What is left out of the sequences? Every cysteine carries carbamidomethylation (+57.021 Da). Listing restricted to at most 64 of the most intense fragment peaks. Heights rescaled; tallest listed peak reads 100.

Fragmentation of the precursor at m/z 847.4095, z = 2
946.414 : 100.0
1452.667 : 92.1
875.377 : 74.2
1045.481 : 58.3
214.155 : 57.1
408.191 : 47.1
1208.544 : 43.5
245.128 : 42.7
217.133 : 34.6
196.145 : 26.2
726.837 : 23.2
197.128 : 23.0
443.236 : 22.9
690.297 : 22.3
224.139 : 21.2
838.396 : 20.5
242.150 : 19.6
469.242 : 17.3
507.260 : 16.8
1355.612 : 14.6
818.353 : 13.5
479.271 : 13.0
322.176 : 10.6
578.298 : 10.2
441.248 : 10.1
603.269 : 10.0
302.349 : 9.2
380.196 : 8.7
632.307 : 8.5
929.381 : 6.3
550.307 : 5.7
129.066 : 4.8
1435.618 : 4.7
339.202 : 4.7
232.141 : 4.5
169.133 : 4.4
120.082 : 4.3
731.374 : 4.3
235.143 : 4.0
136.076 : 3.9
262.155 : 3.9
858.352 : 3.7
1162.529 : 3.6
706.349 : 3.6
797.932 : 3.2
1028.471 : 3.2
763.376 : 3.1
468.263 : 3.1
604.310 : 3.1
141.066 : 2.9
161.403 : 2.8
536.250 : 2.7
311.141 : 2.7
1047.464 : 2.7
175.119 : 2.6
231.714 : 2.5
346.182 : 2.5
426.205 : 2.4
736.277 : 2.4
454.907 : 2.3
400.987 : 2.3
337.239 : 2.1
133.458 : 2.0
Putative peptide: QLPFYVAGQSCPNGR 0.99
Theoretical neutral mass: 1692.8042 Da
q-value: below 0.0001
Source protein: GTP-binding nuclear protein (QR46_3128, A0A132NSD0)
Residues: 45-59
Organism: Giardia duodenalis
Measured neutral mass: 1692.804 Da
Residues the ladder does not order: Q1-L2
Peak annotations: 120.082 [F immonium]; 129.066 [internal-AG]; 136.076 [Y immonium]; 175.119 [y1]; 214.155 [a2]; 217.133 [internal-PF-CO]; 224.139 [b2-H2O]; 232.141 [y2]; 242.150 [b2]; 245.128 [internal-PF]; 311.141 [internal-FY]; 322.176 [b3-NH3]; 339.202 [b3]; 346.182 [y3]; 408.191 [internal-PFY]; 426.205 [y4-NH3]; 443.236 [y4]; 468.263 [b4-H2O]; 469.242 [b4-NH3]; 507.260 [internal-PFYV]; 578.298 [internal-PFYVA]; 603.269 [y5]; 632.307 [b5-NH3]; 690.297 [y6]; 726.837 [y13(2+)]; 731.374 [b6-NH3]; 818.353 [y7]; 838.396 [precursor-H2O(2+)]; 858.352 [y8-NH3]; 875.377 [y8]; 929.381 [y9-NH3]; 946.414 [y9]; 1045.481 [y10]; 1208.544 [y11]; 1355.612 [y12]; 1452.667 [y13]

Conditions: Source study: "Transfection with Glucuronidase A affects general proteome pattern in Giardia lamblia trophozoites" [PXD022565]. The sample originates from Giardia duodenalis assemblage B. Experimental condition: strain: WBC6; material: trophozoites; genotype: wild type (untransfected); medium: modified TYI-S-33. The protein sample was treated with trypsin for digestion. Fragmentation by HCD; spectra measured on Q Exactive HF.